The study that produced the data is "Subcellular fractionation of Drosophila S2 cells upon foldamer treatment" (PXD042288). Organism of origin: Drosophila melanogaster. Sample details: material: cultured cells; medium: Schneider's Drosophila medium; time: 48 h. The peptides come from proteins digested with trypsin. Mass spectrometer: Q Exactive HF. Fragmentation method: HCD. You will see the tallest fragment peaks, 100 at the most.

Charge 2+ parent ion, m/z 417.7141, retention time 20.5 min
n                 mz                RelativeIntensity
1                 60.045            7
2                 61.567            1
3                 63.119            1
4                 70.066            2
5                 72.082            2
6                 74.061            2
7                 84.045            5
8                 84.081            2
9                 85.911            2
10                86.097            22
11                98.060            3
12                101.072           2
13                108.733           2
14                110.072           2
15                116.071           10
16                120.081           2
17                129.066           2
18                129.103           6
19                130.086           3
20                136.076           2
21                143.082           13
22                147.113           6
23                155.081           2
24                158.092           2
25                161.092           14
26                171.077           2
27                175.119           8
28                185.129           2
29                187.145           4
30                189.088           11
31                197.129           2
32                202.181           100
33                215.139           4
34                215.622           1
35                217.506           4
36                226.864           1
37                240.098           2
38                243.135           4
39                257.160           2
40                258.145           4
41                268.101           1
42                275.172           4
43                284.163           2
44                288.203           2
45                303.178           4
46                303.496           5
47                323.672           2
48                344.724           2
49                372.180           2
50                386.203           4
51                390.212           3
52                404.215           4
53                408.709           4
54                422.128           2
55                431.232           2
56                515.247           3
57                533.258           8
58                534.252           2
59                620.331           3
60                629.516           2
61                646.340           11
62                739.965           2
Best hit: STLEEQK - secure
Modified residues: none; Formula: C34H59N9O15; Error: +0.7 ppm; Matched intensity: 38%; Cleavages seen: 5 of 6; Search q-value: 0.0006; Protein match: Coatomer subunit alpha (alphaCOP, O77285); Protein positions: 1086-1092; Precursor neutral mass: 833.414 Da; Order not fixed by the main ion series: S1-T2
Explained peaks: 60.045 = a1+, 74.061 = imm. T, 84.045 = imm. E-H2O, 84.081 = imm. K-NH3, 86.097 = imm. L/I, 101.072 = imm. Q, 129.103 = y1-H2O+, 130.086 = y1-NH3+, 147.113 = y1+, 161.092 = a2+, 171.077 = b2-H2O+, 189.088 = b2+, 257.160 = y2-H2O+, 258.145 = y2-NH3+, 275.172 = y2+, 284.163 = b3-H2O+, 323.672 = y5++, 372.180 = int. LEE, 386.203 = y3-H2O+, 404.215 = y3+, 408.709 = precursor-H2O++, 515.247 = y4-H2O+, 533.258 = y4+, 646.340 = y5+